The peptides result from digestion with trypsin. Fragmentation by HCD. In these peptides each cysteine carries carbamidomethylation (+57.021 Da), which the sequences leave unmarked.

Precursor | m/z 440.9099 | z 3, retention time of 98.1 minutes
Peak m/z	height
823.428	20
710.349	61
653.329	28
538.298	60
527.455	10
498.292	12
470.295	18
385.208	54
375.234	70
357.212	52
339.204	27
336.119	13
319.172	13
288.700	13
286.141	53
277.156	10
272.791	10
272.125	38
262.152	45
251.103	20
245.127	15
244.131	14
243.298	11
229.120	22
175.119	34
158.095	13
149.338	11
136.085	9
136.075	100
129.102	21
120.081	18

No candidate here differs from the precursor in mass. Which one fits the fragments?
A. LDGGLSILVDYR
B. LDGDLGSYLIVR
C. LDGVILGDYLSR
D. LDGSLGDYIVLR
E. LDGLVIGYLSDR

Choice C, LDGVILGDYLSR. The number of matched b and y ions is 3 for A, 3 for B, 11 for C, 3 for D and 7 for E.

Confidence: almost certain, 99%
What each peak is:
immonium Y	136.075
y3	375.234
y6	710.349
y4	538.298
b4	385.208
b3	286.141
a4	357.212
y2	262.152
DGV internal	272.125
y1	175.119
y5	653.329
b2	229.120
y7	823.428
a5	470.295
y2-NH3	245.127
y1-NH3	158.095
GDY internal	336.119
b5	498.292
YL internal	277.156